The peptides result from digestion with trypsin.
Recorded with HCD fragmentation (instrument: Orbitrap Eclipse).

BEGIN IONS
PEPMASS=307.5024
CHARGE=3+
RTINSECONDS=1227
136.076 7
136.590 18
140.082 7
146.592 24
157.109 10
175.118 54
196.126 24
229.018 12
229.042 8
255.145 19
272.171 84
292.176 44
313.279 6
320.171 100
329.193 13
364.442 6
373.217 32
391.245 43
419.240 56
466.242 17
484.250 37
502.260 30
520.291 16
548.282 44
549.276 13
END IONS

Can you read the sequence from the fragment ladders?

The precursor ion (m/z 307.5024, charge 3+) has a neutral mass of 919.485 Da.

y series from the C-terminal end, starting value H2O + H+ (19.018):
y1 175.118: +156.100 = R
y2 272.171: +97.053 = P
y3 373.217: +101.046 = T
y4 502.260: +129.043 = E
Intact peptide (MH+) less the final y ion: 418.23 = a gap, left open

With a proton (1.007) as the starting point, the b ladder from the N-terminus reads:
b2 320.171: +319.164 = a gap consistent with R + Y
b3 419.240: +99.069 = V
b4 548.282: +129.042 = E
Delta (MH+ - H2O - last b): 354.20 = a gap, left open

These singly charged ions give only part of the sequence: {319.164}VETPR.

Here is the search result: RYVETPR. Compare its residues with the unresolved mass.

- RY: calculated 319.164, observed 319.164
The peptide's calculated mass is 919.488 Da.

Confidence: confident
Fragment ions: 136.076 Imm-Y | 136.590 y2^2 | 157.109 y1-H2O | 175.118 y1 | 255.145 y2-NH3 | 272.171 y2 | 292.176 a2 | 320.171 b2 | 373.217 y3 | 391.245 a3 | 419.240 b3 | 484.250 y4-H2O | 502.260 y4 | 548.282 b4